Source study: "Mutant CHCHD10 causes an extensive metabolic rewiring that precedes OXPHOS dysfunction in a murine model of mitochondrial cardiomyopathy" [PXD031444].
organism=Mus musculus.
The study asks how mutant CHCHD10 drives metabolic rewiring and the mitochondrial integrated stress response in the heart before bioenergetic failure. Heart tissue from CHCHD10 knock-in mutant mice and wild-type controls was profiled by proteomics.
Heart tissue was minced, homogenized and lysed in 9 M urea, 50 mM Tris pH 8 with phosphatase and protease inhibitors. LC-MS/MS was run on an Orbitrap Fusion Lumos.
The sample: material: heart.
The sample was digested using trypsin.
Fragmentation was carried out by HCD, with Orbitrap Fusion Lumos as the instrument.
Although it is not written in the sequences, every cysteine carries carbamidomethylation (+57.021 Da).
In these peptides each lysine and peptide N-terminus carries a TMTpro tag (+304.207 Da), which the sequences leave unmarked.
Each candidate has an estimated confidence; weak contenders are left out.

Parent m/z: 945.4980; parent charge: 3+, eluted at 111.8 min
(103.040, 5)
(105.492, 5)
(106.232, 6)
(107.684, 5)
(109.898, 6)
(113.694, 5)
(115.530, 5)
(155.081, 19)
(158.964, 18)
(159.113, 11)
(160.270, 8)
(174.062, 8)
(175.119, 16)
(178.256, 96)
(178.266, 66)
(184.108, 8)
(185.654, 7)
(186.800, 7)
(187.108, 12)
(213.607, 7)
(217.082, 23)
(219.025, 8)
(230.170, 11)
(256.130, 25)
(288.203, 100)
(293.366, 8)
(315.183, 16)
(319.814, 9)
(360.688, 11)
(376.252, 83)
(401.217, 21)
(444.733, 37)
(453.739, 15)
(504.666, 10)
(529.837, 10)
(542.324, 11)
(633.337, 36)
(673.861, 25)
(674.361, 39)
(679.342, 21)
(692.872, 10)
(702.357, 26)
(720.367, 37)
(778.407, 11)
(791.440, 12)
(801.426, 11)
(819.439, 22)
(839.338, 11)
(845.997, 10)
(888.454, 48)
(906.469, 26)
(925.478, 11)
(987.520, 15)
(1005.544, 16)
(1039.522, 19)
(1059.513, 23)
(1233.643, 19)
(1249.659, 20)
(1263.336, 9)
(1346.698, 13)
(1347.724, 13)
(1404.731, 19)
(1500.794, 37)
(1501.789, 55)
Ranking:
* APCSVSVLDTPGPPINFVFEDIR: 99%
Formula: C122[13C]7H201N29[15N]2O38S
Calculated mass: 2833.4645 Da
Mass error: +2.7 ppm
Intensity explained: 59%
Backbone bonds with an ion: 16 of 22
Observed mass: 2833.472 Da
Residues whose order the peaks leave open: P2-C3, L8-D9, P11-G12, P14-I15, F19-D21
Peak labels:
ion	m/z
y2	288.203
b1	376.252
y13+i	1501.789
b6-H2O	888.454
y11²⁺+i	674.361
y13	1500.794
b4	720.367
b3	633.337
b6	906.469
internal-TPG	256.130
y11²⁺	673.861
internal-DT	217.082
b5	819.439
y5	679.342
y10	1249.659
b9	1233.643
internal-PG	155.081
y8	1039.522
b7	1005.544
y1	175.119
b7-H2O	987.520
y11	1346.698
internal-SV	187.108
a5	791.440
internal-SV-CO	159.113
y7	925.478
y14²⁺	801.426
y6	778.407